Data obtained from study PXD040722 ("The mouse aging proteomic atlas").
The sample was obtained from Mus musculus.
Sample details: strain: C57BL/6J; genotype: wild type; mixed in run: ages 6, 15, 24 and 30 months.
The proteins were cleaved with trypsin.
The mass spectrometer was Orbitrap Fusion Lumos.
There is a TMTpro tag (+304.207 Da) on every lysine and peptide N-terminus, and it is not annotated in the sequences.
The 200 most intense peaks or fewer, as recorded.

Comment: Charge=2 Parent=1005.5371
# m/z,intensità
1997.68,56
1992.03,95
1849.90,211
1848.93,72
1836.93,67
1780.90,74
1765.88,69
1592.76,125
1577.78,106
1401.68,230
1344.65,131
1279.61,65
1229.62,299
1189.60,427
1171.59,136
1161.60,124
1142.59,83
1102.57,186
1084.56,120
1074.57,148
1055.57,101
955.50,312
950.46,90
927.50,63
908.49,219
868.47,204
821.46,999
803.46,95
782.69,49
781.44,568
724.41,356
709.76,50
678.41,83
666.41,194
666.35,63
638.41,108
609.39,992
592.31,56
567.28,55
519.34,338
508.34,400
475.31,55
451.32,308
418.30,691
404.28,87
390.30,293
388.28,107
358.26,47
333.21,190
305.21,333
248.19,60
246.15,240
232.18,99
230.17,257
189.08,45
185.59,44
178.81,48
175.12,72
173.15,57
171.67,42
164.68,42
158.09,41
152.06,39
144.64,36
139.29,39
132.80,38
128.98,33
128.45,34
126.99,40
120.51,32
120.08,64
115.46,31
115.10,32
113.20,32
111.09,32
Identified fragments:
ion	m/z
y1 +K	451.32
y2 +G	508.34
y3 +T	609.39
y4 +N(deam)	724.41
y5 +P	821.46
y6 +S	908.49
y7 +F	1055.57
y8 +S	1142.59
y9 +S	1229.62
y10 +D	1344.65
y12 +TF	1592.76
b1 +L	418.30
b2 +T	519.34
b3 +F	666.41
b4 +D	781.44
b5 +S	868.47
b6 +S	955.50
b7 +F	1102.57
b8 +S	1189.60
b10 +PN(deam)	1401.68
y5-H2O	803.46
b7-H2O	1084.56
b8-H2O	1171.59
a1	390.30
a3	638.41
a6	927.50
a7	1074.57
a8	1161.60
imm(F)	120.08
intact tag	305.21
Sequence: LTFDSSFSPN(deam)TGK
Match probability: 99%
Share of listed intensity explained: 73%
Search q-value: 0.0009
Organism: Mus musculus
Precursor neutral mass: 2009.060 Da
Residues the ladder does not order: none